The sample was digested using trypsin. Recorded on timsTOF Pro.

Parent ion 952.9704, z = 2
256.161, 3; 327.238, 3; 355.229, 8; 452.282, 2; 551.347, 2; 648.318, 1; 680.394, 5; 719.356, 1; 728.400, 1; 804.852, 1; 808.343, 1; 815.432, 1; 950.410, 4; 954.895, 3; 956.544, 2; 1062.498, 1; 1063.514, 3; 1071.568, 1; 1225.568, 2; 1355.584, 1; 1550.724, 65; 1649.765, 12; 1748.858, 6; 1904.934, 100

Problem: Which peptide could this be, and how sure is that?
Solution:
- GVVVPVEYLDDADESLGK | near certain

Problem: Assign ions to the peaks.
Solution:
256.161  b3
327.238  a4
355.229  b4
452.282  b5
551.347  b6
648.318  y6
680.394  b7
719.356  y7
956.544  b9
1062.498  y10
1071.568  b10
1225.568  y11
1550.724  y14
1649.765  y15
1748.858  y16
1904.934  parent